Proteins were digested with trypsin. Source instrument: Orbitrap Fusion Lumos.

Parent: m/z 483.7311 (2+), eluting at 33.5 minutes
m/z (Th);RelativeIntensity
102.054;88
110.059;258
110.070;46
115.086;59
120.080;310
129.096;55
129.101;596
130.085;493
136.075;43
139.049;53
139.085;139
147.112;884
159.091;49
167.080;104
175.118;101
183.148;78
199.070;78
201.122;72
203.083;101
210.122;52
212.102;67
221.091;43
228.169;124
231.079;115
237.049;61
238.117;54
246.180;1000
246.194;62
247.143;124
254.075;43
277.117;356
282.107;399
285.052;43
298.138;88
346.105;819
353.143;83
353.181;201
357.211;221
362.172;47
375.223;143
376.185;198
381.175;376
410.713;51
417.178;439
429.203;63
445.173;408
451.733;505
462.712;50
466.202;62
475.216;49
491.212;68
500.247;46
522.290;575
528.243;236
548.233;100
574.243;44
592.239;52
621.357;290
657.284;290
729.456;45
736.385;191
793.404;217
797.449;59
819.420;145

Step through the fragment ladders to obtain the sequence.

Charge 2+ and m/z 483.7311 put the neutral mass of the precursor at 965.448 Da.

The y series is read from the C-terminus and starts from water plus a proton (19.018):
y1 147.112: +128.094 = K
y2 246.180: +99.068 = V
y3 375.223: +129.043 = E
y4 522.290: +147.067 = F
y5 621.357: +99.067 = V
y6 736.385: +115.028 = D
y7 793.404: +57.019 = G
Remaining mass between the last y ion and MH+: 173.05 = M with the terminal +42.01

b ladder from the N-terminus, baseline proton = 1.007:
b2 231.079: +230.072 = perhaps D + D, or E + T (order unknown)
b3 346.105: +115.026 = D
b4 445.173: +99.068 = V
b5 592.239: +147.066 = F
Whole peptide (MH+, less water) minus the last b ion: 356.21 = an unassigned stretch

The matched peptide reads [+42.0106]-MGDVFEVK and has a calculated mass of 965.453 Da.

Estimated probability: 0.90
Interpreted peaks: 102.054 is immonium E, 120.080 is immonium F, 129.101 is y1-H2O, 130.085 is y1-NH3, 147.112 is y1, 203.083 is a2, 228.169 is y2-H2O, 231.079 is b2, 246.180 is y2, 247.143 is VF internal, 277.117 is FE internal, 346.105 is b3, 357.211 is y3-H2O, 362.172 is DVF internal, 375.223 is y3, 376.185 is VFE internal, 417.178 is a4, 445.173 is b4, 475.216 is p-NH3++, 491.212 is DVFE internal, 522.290 is y4, 592.239 is b5, 621.357 is y5, 736.385 is y6, 793.404 is y7